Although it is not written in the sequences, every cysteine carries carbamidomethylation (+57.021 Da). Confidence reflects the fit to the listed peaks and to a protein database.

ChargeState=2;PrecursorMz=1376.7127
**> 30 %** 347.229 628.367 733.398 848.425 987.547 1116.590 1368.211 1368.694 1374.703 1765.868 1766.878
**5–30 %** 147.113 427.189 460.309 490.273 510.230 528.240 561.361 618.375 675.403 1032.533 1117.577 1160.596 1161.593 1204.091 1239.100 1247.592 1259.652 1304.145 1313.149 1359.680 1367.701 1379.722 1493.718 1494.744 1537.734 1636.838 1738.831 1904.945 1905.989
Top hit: RGIYKDDIAQVDYVEPSQNTISLK
How sure: high, 99%
Mods: none; Monoisotopic mass: 2751.4079 Da; Intensity explained: 68%; Species: Homo sapiens
Identified fragments: {"y1+": 147.113, "y3+": 347.229, "y4+": 460.309, "b4+": 490.273, "int. PSQNT": 528.240, "y5+": 561.361, "b5+": 618.375, "y6+": 675.403, "b6+": 733.398, "b7+": 848.425, "y9+": 987.547, "b9+": 1032.533, "y10+": 1116.590, "b10+": 1160.596, "b10+ iso1": 1161.593, "b11+": 1259.652, "prec-H2O++": 1367.701, "prec-NH3++": 1368.211, "b12+": 1374.703, "b14+": 1636.838, "b15+": 1765.868, "b15+ iso1": 1766.878}

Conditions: Sample source (organism): Homo sapiens. Recorded for this sample: run type: fraction series; strain: HCCLM3; material: cells; health: hepatocellular carcinoma; method: Q Exactive, data-dependent LC-MS/MS. Precursors were fragmented using HCD.